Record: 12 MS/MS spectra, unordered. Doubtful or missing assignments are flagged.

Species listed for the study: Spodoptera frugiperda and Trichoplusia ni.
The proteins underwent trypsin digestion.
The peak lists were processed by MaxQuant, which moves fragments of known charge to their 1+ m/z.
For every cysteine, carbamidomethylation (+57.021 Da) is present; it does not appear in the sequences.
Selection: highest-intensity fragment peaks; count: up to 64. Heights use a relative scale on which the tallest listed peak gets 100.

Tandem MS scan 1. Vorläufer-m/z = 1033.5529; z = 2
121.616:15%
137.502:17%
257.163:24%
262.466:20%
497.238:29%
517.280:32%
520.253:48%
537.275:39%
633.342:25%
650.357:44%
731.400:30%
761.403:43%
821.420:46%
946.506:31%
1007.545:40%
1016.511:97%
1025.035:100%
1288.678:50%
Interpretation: QSLAHLQTQLNTLTNQQK
Estimated probability: 90%
Elemental formula: C87H148N28O30 | Share of listed intensity explained: 43% | Protein's organism: Trichoplusia ni
Explained peaks:
121.616:15% <none>
137.502:17% <none>
257.163:24% <none>
262.466:20% <none>
497.238:29% <none>
517.280:32% <none>
520.253:48% <b5-NH3>
537.275:39% <b5>
633.342:25% <none>
650.357:44% <b6>
731.400:30% <y6>
761.403:43% <none>
821.420:46% <none>
946.506:31% <none>
1007.545:40% <none>
1016.511:97% <none>
1025.035:100% <precursor-NH3++>
1288.678:50% <y11>

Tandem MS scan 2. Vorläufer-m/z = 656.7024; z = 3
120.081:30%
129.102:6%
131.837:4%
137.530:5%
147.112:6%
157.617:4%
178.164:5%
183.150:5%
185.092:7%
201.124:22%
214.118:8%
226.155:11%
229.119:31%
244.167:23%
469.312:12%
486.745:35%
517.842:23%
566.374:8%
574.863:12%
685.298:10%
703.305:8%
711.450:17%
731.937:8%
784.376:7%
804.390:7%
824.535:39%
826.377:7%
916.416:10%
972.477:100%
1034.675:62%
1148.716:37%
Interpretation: QTFENTVNPILNKPKPK
Estimated probability: 99%
Elemental formula: C89H146N24O26 | Share of listed intensity explained: 58%
Explained peaks:
120.081:30% <immonium F>
129.102:6% <y1-H2O>
131.837:4% <none>
137.530:5% <none>
147.112:6% <y1>
157.617:4% <none>
178.164:5% <none>
183.150:5% <none>
185.092:7% <none>
201.124:22% <internal TV>
214.118:8% <internal VN>
226.155:11% <y2-H2O>
229.119:31% <none>
244.167:23% <y2>
469.312:12% <y4>
486.745:35% <none>
517.842:23% <y9++>
566.374:8% <none>
574.863:12% <y10++>
685.298:10% <none>
703.305:8% <b6-H2O>
711.450:17% <y6>
731.937:8% <y13++>
784.376:7% <none>
804.390:7% <none>
824.535:39% <y7>
826.377:7% <none>
916.416:10% <b8-H2O>
972.477:100% <none>
1034.675:62% <y9>
1148.716:37% <y10>

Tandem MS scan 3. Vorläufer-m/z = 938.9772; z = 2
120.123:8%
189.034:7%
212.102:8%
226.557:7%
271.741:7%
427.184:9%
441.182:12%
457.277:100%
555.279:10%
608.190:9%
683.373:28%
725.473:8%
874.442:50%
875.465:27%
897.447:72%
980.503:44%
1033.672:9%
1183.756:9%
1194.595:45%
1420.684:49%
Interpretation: KPAEEKPAEPPMDPNVK
Estimated probability: 90%
Elemental formula: C82H133N21O27S | Share of listed intensity explained: 73% | Protein's organism: Trichoplusia ni
Explained peaks:
120.123:8% <none>
189.034:7% <none>
212.102:8% <internal PN>
226.557:7% <none>
271.741:7% <none>
427.184:9% <internal PAEE>
441.182:12% <internal PPMD>
457.277:100% <y4>
555.279:10% <b5>
608.190:9% <none>
683.373:28% <b6>
725.473:8% <none>
874.442:50% <none>
875.465:27% <none>
897.447:72% <y8>
980.503:44% <b9>
1033.672:9% <none>
1183.756:9% <none>
1194.595:45% <y11>
1420.684:49% <b13>

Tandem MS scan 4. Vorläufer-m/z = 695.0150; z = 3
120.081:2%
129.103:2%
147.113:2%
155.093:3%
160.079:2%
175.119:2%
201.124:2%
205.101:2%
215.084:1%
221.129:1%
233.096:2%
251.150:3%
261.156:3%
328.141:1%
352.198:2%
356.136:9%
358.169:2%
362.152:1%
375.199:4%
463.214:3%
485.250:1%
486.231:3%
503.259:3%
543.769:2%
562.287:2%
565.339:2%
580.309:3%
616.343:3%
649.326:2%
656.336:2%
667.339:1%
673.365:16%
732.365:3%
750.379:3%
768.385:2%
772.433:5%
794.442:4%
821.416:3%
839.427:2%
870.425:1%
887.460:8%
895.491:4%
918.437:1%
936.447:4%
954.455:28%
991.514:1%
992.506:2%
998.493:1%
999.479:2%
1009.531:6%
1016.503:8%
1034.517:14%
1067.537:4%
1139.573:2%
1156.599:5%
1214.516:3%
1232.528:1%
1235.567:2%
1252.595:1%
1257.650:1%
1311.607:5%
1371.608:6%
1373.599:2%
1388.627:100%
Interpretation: LHTLDSTADIEDVGLQNNK
Estimated probability: 99%
Elemental formula: C87H143N25O34 | Share of listed intensity explained: 40% | Protein's organism: Trichoplusia ni
Explained peaks:
120.081:2% <none>
129.103:2% <y1-H2O>
147.113:2% <y1>
155.093:3% <none>
160.079:2% <none>
175.119:2% <none>
201.124:2% <none>
205.101:2% <none>
215.084:1% <none>
221.129:1% <none>
233.096:2% <none>
251.150:3% <b2>
261.156:3% <y2>
328.141:1% <none>
352.198:2% <b3>
356.136:9% <none>
358.169:2% <y3-NH3>
362.152:1% <none>
375.199:4% <y3>
463.214:3% <none>
485.250:1% <y4-H2O>
486.231:3% <y4-NH3>
503.259:3% <y4>
543.769:2% <none>
562.287:2% <none>
565.339:2% <none>
580.309:3% <b5>
616.343:3% <y5>
649.326:2% <b6-H2O>
656.336:2% <y6-NH3>
667.339:1% <b6>
673.365:16% <y6>
732.365:3% <none>
750.379:3% <b7-H2O>
768.385:2% <b7>
772.433:5% <y7>
794.442:4% <none>
821.416:3% <b8-H2O>
839.427:2% <b8>
870.425:1% <y8-NH3>
887.460:8% <y8>
895.491:4% <none>
918.437:1% <none>
936.447:4% <b9-H2O>
954.455:28% <b9>
991.514:1% <none>
992.506:2% <none>
998.493:1% <y9-H2O>
999.479:2% <y9-NH3>
1009.531:6% <none>
1016.503:8% <y9>
1034.517:14% <none>
1067.537:4% <b10>
1139.573:2% <none>
1156.599:5% <none>
1214.516:3% <none>
1232.528:1% <none>
1235.567:2% <none>
1252.595:1% <none>
1257.650:1% <none>
1311.607:5% <b12>
1371.608:6% <none>
1373.599:2% <none>
1388.627:100% <none>

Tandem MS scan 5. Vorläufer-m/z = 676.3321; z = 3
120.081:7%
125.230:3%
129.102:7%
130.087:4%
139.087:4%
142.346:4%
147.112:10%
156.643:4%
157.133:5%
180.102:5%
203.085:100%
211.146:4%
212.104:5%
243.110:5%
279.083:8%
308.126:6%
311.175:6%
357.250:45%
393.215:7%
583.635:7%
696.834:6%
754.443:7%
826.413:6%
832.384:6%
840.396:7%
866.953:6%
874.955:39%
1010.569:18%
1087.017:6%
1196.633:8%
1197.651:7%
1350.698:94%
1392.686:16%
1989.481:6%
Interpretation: M(+15.99)MPGGVNQWGAQGPKDPIK
Estimated probability: 50%
Alternatives: MM(+15.99)PGGVNQWGAQGPKDPIK (35%)
Explained peaks for the leading candidate:
120.081:7% <none>
125.230:3% <none>
129.102:7% <y1-H2O>
130.087:4% <y1-NH3>
139.087:4% <none>
142.346:4% <none>
147.112:10% <y1>
156.643:4% <none>
157.133:5% <none>
180.102:5% <none>
203.085:100% <none>
211.146:4% <none>
212.104:5% <internal PGG>
243.110:5% <none>
279.083:8% <b2>
308.126:6% <none>
311.175:6% <none>
357.250:45% <y3>
393.215:7% <none>
583.635:7% <y17+++>
696.834:6% <none>
754.443:7% <y7>
826.413:6% <none>
832.384:6% <none>
840.396:7% <none>
866.953:6% <none>
874.955:39% <y17++>
1010.569:18% <y10>
1087.017:6% <none>
1196.633:8% <y11>
1197.651:7% <none>
1350.698:94% <none>
1392.686:16% <none>
1989.481:6% <none>

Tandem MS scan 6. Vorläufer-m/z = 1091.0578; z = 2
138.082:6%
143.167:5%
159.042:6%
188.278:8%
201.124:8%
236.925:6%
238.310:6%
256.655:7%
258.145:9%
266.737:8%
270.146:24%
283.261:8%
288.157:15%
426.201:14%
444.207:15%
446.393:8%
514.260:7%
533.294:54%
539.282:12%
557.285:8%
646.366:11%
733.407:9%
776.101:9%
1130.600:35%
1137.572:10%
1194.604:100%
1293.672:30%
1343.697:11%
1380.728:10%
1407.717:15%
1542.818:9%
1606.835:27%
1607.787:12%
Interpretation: SSLSSIAQNVGGSLM(+15.99)SIGSIEK
Estimated probability: 90%
Elemental formula: C90H157N25O35S | Share of listed intensity explained: 72%
Explained peaks:
138.082:6% <none>
143.167:5% <none>
159.042:6% <none>
188.278:8% <none>
201.124:8% <internal SL>
236.925:6% <none>
238.310:6% <none>
256.655:7% <none>
258.145:9% <y2-H2O>
266.737:8% <none>
270.146:24% <b3-H2O>
283.261:8% <none>
288.157:15% <b3>
426.201:14% <none>
444.207:15% <b5-H2O>
446.393:8% <none>
514.260:7% <none>
533.294:54% <y5>
539.282:12% <none>
557.285:8% <b6-H2O>
646.366:11% <y6>
733.407:9% <y7>
776.101:9% <none>
1130.600:35% <y12-CH4SO>
1137.572:10% <y11>
1194.604:100% <y12>
1293.672:30% <y13>
1343.697:11% <none>
1380.728:10% <none>
1407.717:15% <y14>
1542.818:9% <y16-CH4SO>
1606.835:27% <y16>
1607.787:12% <none>

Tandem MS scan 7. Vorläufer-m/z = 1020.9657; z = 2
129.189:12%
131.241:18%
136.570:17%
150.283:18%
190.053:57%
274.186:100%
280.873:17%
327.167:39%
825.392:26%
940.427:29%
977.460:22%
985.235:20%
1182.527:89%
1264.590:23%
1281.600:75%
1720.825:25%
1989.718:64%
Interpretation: (+42.01)-M(+15.99)MPTQLVNQDNHANDVR
Estimated probability: 85%
Alternatives: other (15%)
Elemental formula: C82H133N27O30S2 | Share of listed intensity explained: 71%
Explained peaks:
129.189:12% <none>
131.241:18% <none>
136.570:17% <none>
150.283:18% <none>
190.053:57% <b1>
274.186:100% <y2>
280.873:17% <none>
327.167:39% <internal PTQ>
825.392:26% <y7>
940.427:29% <y8>
977.460:22% <none>
985.235:20% <none>
1182.527:89% <y10>
1264.590:23% <y11-NH3>
1281.600:75% <y11>
1720.825:25% <y15>
1989.718:64% <none>

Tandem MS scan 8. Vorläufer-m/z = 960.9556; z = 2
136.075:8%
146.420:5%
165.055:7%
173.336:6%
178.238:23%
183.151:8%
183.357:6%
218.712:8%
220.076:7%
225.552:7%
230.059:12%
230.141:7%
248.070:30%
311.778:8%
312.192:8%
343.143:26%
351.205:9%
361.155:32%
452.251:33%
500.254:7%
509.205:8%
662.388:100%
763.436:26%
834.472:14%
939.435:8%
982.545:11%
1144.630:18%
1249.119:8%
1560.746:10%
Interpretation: CSLAESEYFATPITFGK
Estimated probability: 90%
Elemental formula: C87H129N19O28S | Share of listed intensity explained: 66% | Protein's organism: Trichoplusia ni
Explained peaks:
136.075:8% <immonium Y>
146.420:5% <none>
165.055:7% <none>
173.336:6% <none>
178.238:23% <none>
183.151:8% <none>
183.357:6% <none>
218.712:8% <none>
220.076:7% <a2>
225.552:7% <none>
230.059:12% <b2-H2O>
230.141:7% <none>
248.070:30% <b2>
311.778:8% <none>
312.192:8% <internal TPI>
343.143:26% <b3-H2O>
351.205:9% <y3>
361.155:32% <b3>
452.251:33% <y4>
500.254:7% <none>
509.205:8% <none>
662.388:100% <y6>
763.436:26% <y7>
834.472:14% <y8>
939.435:8% <none>
982.545:11% <none>
1144.630:18% <none>
1249.119:8% <none>
1560.746:10% <none>

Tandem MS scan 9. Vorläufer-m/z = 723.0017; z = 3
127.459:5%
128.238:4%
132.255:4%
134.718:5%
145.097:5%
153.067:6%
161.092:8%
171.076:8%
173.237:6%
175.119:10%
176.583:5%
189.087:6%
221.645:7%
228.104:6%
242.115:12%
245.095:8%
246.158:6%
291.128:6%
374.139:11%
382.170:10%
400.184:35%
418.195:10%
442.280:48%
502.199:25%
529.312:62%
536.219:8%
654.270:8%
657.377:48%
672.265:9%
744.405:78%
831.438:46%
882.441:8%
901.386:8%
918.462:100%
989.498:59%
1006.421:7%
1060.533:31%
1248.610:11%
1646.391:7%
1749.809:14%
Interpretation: TSAGTPM(+15.99)EQSTAASSSQSPVAR
Estimated probability: 99%
Elemental formula: C85H143N27O37S | Share of listed intensity explained: 86% | Protein's organism: Trichoplusia ni
Explained peaks:
127.459:5% <none>
128.238:4% <none>
132.255:4% <none>
134.718:5% <none>
145.097:5% <none>
153.067:6% <none>
161.092:8% <a2>
171.076:8% <b2-H2O>
173.237:6% <none>
175.119:10% <y1>
176.583:5% <none>
189.087:6% <b2>
221.645:7% <y4++>
228.104:6% <none>
242.115:12% <b3-H2O>
245.095:8% <internal PM(+15.99)>
246.158:6% <y2>
291.128:6% <none>
374.139:11% <internal PM(+15.99)E>
382.170:10% <none>
400.184:35% <b5-H2O>
418.195:10% <b5>
442.280:48% <y4>
502.199:25% <internal PM(+15.99)EQ>
529.312:62% <y5>
536.219:8% <none>
654.270:8% <none>
657.377:48% <y6>
672.265:9% <none>
744.405:78% <y7>
831.438:46% <y8>
882.441:8% <none>
901.386:8% <b9-H2O>
918.462:100% <y9>
989.498:59% <y10>
1006.421:7% <b10>
1060.533:31% <y11>
1248.610:11% <y13>
1646.391:7% <none>
1749.809:14% <y17>

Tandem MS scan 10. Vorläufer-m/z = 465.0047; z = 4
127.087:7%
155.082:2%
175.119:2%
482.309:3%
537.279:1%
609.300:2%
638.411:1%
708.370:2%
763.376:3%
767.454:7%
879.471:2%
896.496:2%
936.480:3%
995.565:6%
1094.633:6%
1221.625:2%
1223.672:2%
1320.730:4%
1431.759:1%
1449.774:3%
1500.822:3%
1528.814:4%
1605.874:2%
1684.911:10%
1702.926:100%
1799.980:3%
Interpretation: GPPREPEVVEERPPLR
Estimated probability: 99%
Elemental formula: C81H133N25O25 | Share of listed intensity explained: 94% | Protein's organism: Trichoplusia ni
Explained peaks:
127.087:7% <a2>
155.082:2% <b2>
175.119:2% <y1>
482.309:3% <y4>
537.279:1% <b5>
609.300:2% <internal PREPE>
638.411:1% <y5>
708.370:2% <internal PREPEV>
763.376:3% <b7>
767.454:7% <y6>
879.471:2% <y7-NH3>
896.496:2% <y7>
936.480:3% <none>
995.565:6% <y8>
1094.633:6% <y9>
1221.625:2% <none>
1223.672:2% <y10>
1320.730:4% <y11>
1431.759:1% <y12-H2O>
1449.774:3% <y12>
1500.822:3% <none>
1528.814:4% <none>
1605.874:2% <y13>
1684.911:10% <y14-H2O>
1702.926:100% <y14>
1799.980:3% <y15>

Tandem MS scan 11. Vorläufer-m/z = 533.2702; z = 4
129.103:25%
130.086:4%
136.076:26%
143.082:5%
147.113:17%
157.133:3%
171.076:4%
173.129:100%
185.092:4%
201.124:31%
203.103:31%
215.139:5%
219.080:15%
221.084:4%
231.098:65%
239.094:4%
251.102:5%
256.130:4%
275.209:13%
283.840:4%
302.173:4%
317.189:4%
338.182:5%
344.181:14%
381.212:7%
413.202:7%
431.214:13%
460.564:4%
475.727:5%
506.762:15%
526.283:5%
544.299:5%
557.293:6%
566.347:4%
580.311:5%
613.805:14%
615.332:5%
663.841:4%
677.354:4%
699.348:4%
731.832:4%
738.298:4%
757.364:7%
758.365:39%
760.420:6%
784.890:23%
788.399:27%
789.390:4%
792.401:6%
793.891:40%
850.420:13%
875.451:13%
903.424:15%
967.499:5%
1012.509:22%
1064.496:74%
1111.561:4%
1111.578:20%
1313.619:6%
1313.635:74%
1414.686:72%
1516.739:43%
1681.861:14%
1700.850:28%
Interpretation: TVTEIATTSDVHDDQLEKK
Estimated probability: 99%
Elemental formula: C89H148N24O36 | Share of listed intensity explained: 66% | Protein's organism: Trichoplusia ni
Explained peaks:
129.103:25% <y1-H2O>
130.086:4% <y1-NH3>
136.076:26% <none>
143.082:5% <none>
147.113:17% <y1>
157.133:3% <none>
171.076:4% <none>
173.129:100% <a2>
185.092:4% <internal TT-H2O>
201.124:31% <b2>
203.103:31% <internal TT>
215.139:5% <none>
219.080:15% <none>
221.084:4% <none>
231.098:65% <internal TE>
239.094:4% <none>
251.102:5% <none>
256.130:4% <none>
275.209:13% <y2>
283.840:4% <none>
302.173:4% <b3>
317.189:4% <none>
338.182:5% <none>
344.181:14% <internal TEI>
381.212:7% <none>
413.202:7% <b4-H2O>
431.214:13% <b4>
460.564:4% <none>
475.727:5% <none>
506.762:15% <y8++>
526.283:5% <b5-H2O>
544.299:5% <b5>
557.293:6% <none>
566.347:4% <none>
580.311:5% <none>
613.805:14% <y10++>
615.332:5% <b6>
663.841:4% <none>
677.354:4% <none>
699.348:4% <none>
731.832:4% <none>
738.298:4% <none>
757.364:7% <none>
758.365:39% <y13++>
760.420:6% <y6>
784.890:23% <y14-H2O++>
788.399:27% <none>
789.390:4% <none>
792.401:6% <none>
793.891:40% <y14++>
850.420:13% <y15++>
875.451:13% <y7>
903.424:15% <none>
967.499:5% <none>
1012.509:22% <y8>
1064.496:74% <none>
1111.561:4% <none>
1111.578:20% <y9>
1313.619:6% <none>
1313.635:74% <y11>
1414.686:72% <y12>
1516.739:43% <none>
1681.861:14% <y15-H2O>
1700.850:28% <none>

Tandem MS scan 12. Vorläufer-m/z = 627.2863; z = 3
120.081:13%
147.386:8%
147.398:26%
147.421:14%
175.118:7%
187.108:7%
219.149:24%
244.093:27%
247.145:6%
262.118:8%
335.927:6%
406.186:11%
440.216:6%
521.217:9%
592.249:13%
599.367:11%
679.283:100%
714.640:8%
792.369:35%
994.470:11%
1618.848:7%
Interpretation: NETLVSENNSLSADCAR
Estimated probability: 90%
Elemental formula: C73H122N24O32S | Share of listed intensity explained: 60% | Protein's organism: Trichoplusia ni
Explained peaks:
120.081:13% <none>
147.386:8% <none>
147.398:26% <none>
147.421:14% <none>
175.118:7% <y1>
187.108:7% <internal VS>
219.149:24% <none>
244.093:27% <b2>
247.145:6% <none>
262.118:8% <none>
335.927:6% <none>
406.186:11% <y3>
440.216:6% <b4-H2O>
521.217:9% <y4>
592.249:13% <y5>
599.367:11% <none>
679.283:100% <y6>
714.640:8% <none>
792.369:35% <y7>
994.470:11% <none>
1618.848:7% <none>